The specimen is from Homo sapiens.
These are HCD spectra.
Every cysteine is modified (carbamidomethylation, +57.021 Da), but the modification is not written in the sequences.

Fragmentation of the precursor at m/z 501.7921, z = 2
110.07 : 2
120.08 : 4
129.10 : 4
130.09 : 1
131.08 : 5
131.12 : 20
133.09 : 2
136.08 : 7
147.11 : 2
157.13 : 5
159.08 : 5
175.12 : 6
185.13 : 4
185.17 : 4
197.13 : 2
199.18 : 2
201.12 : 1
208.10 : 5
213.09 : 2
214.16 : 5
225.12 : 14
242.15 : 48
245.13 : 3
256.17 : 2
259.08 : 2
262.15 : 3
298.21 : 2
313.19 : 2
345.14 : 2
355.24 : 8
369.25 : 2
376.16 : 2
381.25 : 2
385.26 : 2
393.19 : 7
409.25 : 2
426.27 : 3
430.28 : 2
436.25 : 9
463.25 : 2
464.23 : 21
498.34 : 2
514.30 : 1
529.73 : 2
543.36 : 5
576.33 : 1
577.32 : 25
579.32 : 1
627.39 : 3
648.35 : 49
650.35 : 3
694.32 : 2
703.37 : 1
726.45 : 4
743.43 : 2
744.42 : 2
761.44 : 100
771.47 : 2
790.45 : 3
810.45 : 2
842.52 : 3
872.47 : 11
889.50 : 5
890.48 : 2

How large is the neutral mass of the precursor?
Mass (neutral) 1001.570 Da, computed as (m/z − 1.00728) × 2.

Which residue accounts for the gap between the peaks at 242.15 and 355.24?
Measured gap 113.09 versus residue mass 113.08: a match to leucine or isoleucine (L/I).

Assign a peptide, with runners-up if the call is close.
LQLALAMSR
Conf.: secure, 99%

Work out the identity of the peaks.
int. LA-CO = 157.13; y1 = 175.12; int. LA = 185.13; a2 = 214.16; b2-NH3 = 225.12; b2 = 242.15; y2-NH3 = 245.13; int. ALA = 256.17; y2 = 262.15; int. LAL = 298.21; int. QLA = 313.19; b3 = 355.24; int. LALA = 369.25; y3-NH3 = 376.16; y3 = 393.19; b4-NH3 = 409.25; b4 = 426.27; y8-H2O++ = 436.25; y4 = 464.23; y5 = 577.32; y6 = 648.35; y7-H2O = 743.43; y7-NH3 = 744.42; y7 = 761.44; y8-NH3 = 872.47; y8 = 889.50

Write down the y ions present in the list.
y1, y2, y3, y4, y5, y6, y7 and y8.

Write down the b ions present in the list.
b2, b3 and b4.